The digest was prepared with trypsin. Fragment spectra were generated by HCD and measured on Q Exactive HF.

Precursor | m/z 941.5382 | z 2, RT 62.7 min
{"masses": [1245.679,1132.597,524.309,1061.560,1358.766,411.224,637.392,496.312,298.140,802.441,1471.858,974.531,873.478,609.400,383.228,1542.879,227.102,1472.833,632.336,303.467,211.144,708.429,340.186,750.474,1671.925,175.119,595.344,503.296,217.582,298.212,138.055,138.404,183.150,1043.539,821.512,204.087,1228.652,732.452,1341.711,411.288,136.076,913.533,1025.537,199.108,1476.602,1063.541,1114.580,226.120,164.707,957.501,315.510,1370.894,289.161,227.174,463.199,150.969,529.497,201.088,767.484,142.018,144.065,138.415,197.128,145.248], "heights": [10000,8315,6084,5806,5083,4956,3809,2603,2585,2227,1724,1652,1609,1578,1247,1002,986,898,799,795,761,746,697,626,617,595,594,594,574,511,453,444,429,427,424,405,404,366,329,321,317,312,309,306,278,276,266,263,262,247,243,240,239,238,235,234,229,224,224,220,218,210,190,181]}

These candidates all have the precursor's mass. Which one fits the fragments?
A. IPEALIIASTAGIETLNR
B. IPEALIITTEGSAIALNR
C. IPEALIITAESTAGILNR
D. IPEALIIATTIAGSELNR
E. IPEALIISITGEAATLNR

Best fit: A

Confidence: 99%
Annotation:
y1 175.119
a2 183.150
internal PE-CO 199.108
internal EA 201.088
b2 211.144
internal PE 227.102
internal LI 227.174
y2 289.161
internal PEA 298.140
internal ALI 298.212
b3 340.186
a4 383.228
b4 411.224
a5 496.312
y4 503.296
b5 524.309
a6 609.400
y5 632.336
b6 637.392
b7 750.474
y7 802.441
b8 821.512
y8 873.478
y9-NH3 957.501
y9 974.531
y10-H2O 1043.539
y10 1061.560
y11-H2O 1114.580
y11 1132.597
y12-NH3 1228.652
y12 1245.679
y13 1358.766
y14 1471.858
y15 1542.879
y16 1671.925